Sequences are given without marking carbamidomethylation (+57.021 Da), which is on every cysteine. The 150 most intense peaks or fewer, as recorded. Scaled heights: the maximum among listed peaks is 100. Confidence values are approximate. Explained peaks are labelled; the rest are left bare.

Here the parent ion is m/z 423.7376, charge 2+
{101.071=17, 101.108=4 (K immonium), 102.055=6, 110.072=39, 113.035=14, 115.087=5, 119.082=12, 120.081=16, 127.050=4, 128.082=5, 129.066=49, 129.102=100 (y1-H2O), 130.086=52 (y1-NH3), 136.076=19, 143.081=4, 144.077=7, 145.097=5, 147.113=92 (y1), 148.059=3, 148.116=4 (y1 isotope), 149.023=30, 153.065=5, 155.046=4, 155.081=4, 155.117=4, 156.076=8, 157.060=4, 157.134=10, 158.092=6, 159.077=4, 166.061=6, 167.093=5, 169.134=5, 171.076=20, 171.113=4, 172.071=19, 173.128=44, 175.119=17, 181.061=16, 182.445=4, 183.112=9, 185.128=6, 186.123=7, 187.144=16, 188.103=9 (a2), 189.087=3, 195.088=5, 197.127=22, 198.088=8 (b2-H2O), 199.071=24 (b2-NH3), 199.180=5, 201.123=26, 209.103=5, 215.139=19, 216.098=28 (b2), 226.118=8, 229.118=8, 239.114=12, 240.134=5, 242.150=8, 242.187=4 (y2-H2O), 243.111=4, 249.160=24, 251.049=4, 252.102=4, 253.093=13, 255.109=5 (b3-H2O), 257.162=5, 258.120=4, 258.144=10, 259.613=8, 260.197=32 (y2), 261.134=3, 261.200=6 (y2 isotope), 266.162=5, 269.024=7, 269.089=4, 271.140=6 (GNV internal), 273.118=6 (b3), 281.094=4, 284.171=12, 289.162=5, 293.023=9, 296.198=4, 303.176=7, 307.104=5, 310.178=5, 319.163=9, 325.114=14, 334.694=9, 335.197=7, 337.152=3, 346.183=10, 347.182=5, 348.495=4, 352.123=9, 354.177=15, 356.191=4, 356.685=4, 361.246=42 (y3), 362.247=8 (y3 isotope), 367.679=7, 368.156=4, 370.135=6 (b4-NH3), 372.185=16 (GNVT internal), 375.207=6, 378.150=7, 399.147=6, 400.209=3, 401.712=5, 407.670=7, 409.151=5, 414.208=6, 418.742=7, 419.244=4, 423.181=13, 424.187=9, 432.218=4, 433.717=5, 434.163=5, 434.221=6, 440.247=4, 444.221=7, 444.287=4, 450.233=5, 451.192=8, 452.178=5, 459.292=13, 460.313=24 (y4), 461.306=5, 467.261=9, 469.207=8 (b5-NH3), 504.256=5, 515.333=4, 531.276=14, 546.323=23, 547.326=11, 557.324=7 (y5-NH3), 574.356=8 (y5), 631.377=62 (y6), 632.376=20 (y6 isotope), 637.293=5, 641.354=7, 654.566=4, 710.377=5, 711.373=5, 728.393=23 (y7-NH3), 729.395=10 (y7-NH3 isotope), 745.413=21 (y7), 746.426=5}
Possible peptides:
- TNGNVTLK: 0.99
Precursor mass error: -0.0 ppm
Bond coverage: 7 of 7
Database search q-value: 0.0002
Observed mass: 845.461 Da

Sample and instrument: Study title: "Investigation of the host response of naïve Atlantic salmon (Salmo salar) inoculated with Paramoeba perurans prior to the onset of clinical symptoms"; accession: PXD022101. Sample origin: Salmo salar. Recorded for this sample: material: blood serum. Protein cleavage by trypsin. The mass spectrometer used was Q Exactive, with HCD as the fragmentation method.